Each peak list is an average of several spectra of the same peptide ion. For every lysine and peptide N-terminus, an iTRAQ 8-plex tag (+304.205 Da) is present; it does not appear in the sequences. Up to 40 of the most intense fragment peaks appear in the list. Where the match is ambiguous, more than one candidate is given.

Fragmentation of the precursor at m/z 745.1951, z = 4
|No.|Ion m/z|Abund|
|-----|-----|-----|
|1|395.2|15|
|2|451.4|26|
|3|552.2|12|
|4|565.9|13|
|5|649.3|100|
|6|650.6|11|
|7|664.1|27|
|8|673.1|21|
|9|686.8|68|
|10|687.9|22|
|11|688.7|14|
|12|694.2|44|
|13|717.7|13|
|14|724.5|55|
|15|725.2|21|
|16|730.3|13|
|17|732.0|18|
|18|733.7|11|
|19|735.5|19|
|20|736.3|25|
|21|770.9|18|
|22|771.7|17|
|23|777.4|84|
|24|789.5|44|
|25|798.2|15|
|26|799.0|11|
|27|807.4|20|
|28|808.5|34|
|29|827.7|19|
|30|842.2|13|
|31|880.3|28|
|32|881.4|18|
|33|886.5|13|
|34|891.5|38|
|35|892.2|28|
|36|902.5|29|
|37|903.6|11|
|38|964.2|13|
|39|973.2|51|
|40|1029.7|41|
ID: FTLVDLHTIPVIQYLLGTPTK
Match probability: 0.99
Modifications: only the fixed ones; Elemental formula: C127[13C]14H229N31[15N]2O36; Calculated mass: 2976.7513 Da; Share of listed intensity explained: 42%; Backbone bonds with an ion: 12 of 20
Peak labels: 451.4 is y1, 552.2 is y2, 649.3 is y3, 807.4 is y5, 880.3 is b5, 565.9 is b7++, 673.1 is b9++, 770.9 is b11++, 827.7 is b12++, 891.5 is b13++, 973.2 is b14++, 1029.7 is b15++, 902.5 is y6-H2O, 964.2 is b14-H2O++, 881.4 is b5 isotope, 903.6 is y6-H2O isotope

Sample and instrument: Taxonomy: Arabidopsis thaliana. Dissociation method: CID. Expect fragment mass errors of up to 0.5 m/z.